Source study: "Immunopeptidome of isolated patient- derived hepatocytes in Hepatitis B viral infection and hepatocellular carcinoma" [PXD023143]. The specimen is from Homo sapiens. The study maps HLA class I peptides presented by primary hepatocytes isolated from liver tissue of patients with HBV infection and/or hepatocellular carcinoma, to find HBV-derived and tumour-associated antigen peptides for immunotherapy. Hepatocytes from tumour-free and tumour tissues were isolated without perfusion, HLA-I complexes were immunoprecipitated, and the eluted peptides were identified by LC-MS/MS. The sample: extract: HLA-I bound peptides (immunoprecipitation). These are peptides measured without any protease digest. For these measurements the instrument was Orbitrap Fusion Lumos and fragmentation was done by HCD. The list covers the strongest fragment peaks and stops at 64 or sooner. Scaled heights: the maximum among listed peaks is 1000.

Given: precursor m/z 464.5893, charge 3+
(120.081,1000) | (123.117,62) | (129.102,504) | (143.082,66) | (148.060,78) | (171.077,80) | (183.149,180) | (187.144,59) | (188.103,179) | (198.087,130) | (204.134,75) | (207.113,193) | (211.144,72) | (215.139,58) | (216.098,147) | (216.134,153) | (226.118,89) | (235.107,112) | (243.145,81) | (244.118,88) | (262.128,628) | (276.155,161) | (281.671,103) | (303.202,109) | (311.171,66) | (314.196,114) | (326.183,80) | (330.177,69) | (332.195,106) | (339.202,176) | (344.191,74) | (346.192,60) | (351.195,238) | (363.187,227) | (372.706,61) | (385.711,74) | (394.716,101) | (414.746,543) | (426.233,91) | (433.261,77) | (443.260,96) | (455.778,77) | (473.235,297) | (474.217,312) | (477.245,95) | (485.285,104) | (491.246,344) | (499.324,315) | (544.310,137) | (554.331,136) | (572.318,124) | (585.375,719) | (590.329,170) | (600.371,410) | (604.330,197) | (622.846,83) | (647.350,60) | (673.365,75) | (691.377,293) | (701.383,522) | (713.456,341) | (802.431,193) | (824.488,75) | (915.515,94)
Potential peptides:
#1 FSNKITPIQSKE (very high, 99%)
Modifications: none | Molecular formula: C62H102N16O20 | Precursor mass error: +0.3 ppm | Backbone bonds with an ion: 9 of 11 | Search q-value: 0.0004 | Protein match: Adenylate kinase 4, mitochondrial (AK4, P27144) | Species: Homo sapiens | Order taken from the database: F1-S2, N3-K4
Marked peaks: 120.081 imm F | 148.060 y1 | 183.149 internal PI-CO | 187.144 internal IT-CO | 188.103 internal QS-CO | 198.087 internal QS-H2O | 207.113 a2 | 211.144 internal PI | 215.139 internal IT | 216.098 internal QS | 216.134 internal SK | 235.107 b2 | 243.145 internal NK | 276.155 y2 | 326.183 internal QSK-H2O | 330.177 internal SNK | 339.202 internal PIQ | 344.191 internal QSK | 346.192 b6^2+ | 351.195 y6^2+ | 363.187 y3 | 385.711 b7-H2O^2+ | 394.716 b7^2+ | 426.233 internal PIQS | 443.260 internal SNKI | 473.235 y4-H2O | 474.217 y4-NH3 | 477.245 b4 | 491.246 y4 | 554.331 internal PIQSK | 572.318 b5-H2O | 590.329 b5 | 604.330 y5 | 673.365 b6-H2O | 691.377 b6 | 701.383 y6 | 802.431 y7 | 915.515 y8